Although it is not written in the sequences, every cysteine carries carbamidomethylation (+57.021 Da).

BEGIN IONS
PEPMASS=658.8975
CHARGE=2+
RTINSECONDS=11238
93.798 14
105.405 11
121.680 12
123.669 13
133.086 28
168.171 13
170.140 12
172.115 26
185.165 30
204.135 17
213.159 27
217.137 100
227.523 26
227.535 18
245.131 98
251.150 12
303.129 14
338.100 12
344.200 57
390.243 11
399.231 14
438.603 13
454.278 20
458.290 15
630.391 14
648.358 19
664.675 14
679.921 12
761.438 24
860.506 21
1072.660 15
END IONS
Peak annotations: y2 204.135; y4 454.278; y6 648.358; y7 761.438; y8 860.506; y10 1072.660; b2 245.131; b3 344.200; a2 217.137; int(IV-CO) 185.165; int(IV) 213.159; int(HL) 251.150
Top candidate: MIVIVLGHHLGK (firm)
PTMs: none
Monoisotopic mass: 1315.7798 Da
Explained intensity: 60%
Bond coverage: 7 of 11
Measured neutral mass: 1315.780 Da
Cleavage: one end was not made by the enzyme

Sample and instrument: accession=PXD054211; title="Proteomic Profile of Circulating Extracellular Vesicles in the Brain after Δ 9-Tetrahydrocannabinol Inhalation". The sample analysed here came from Rattus norvegicus. The sample: strain: Wistar; material: cerebrospinal fluid extracellular vesicles; extract: size-exclusion EV isolation, RIPA lysis, tryptic digest. The protease used was trypsin. Measurements were performed with Q Exactive HF-X as the instrument.